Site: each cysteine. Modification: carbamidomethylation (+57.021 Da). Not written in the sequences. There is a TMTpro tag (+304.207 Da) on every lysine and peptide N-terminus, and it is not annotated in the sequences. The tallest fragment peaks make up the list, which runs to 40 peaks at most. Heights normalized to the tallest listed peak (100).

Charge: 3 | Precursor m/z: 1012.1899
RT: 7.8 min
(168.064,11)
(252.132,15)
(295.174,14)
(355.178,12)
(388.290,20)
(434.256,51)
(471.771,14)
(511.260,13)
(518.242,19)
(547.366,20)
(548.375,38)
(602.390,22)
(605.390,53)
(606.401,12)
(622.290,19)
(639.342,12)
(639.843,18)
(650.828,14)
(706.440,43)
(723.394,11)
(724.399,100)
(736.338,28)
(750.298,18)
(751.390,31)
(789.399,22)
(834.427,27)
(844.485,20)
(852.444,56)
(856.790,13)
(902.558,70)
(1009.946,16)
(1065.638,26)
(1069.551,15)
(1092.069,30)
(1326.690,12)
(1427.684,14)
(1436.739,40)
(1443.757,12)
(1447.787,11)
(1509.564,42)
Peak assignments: y2 +PK at 548.38, y3 +G at 605.39, y4 +T at 706.44, y6 +PV at 902.56, y7 +Y at 1065.64, y11 at 1447.79, y11++ at 724.40, y19++ at 1092.07, b1 +E at 434.26, b4 +PGY at 751.39, b5 +T at 852.44, b5-H2O at 834.43, a4 at 723.39, internal PPG at 252.13
Top candidate: EPGYTPPGAGNQNPPGMYPVTGPK [90%]
Chemical formula: C124[13C]14H210N30[15N]4O40S
Monoisotopic mass: 3033.5515 Da
Intensity explained: 54%
Cleavages seen: 9 of 23
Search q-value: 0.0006
Protein's organism: Homo sapiens

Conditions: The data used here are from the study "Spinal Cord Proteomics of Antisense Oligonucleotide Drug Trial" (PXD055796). Sampled organism(s): Homo sapiens. Protein cleavage by trypsin. Spectra were recorded on Orbitrap Astral using HCD fragmentation.